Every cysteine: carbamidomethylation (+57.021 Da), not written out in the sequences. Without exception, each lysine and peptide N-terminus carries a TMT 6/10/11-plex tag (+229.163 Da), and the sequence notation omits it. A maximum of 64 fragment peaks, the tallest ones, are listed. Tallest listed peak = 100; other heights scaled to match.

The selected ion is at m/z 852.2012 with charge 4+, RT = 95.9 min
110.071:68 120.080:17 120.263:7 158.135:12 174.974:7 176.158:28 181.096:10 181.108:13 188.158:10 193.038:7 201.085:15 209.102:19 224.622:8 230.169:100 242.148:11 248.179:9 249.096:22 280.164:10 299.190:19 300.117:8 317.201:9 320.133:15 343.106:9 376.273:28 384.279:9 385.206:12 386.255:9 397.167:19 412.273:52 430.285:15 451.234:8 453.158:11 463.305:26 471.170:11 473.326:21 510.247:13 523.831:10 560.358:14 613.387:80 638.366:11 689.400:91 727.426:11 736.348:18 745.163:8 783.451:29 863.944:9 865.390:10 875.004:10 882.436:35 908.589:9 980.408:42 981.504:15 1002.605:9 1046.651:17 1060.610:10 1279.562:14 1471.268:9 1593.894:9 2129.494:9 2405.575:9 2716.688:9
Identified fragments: {"whole tag": 230.169, "y_4": 689.400, "H immonium": 110.071, "b_2-H3PO4": 412.273, "b_6": 980.408, "b_6-H3PO4": 882.436, "y_1": 376.273, "y_2": 463.305, "internal HA": 209.102, "b_1": 397.167, "b_4": 736.348, "y_5": 1046.651, "F immonium": 120.080, "b_7-H3PO4": 981.504, "internal AE": 201.085, "b_9": 1279.562, "internal HA-CO": 181.108, "b_2": 510.247, "b_4-H3PO4": 638.366, "internal PEED": 471.170, "internal IQ": 242.148, "b_5": 865.390, "y_5^2+": 523.831, "y_11^2+": 875.004}
Potential peptides:
1) S[+79.9663]LPEEDVAEIQHAEEFLIKPESK, firm, 99%
Modifications: phosphorylation on S1; Formula: C141[13C]12H245N31[15N]3O50P; Error: +0.9 ppm; Taxon: Homo sapiens

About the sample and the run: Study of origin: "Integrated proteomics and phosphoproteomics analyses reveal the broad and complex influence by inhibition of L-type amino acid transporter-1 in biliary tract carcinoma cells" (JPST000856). Source species: Homo sapiens. Conditions of this sample: strain: KKU-100; material: biliary tract cancer cells; extract: IMAC phosphopeptide enrichment. The protease used was trypsin. Which instrument? Q Exactive.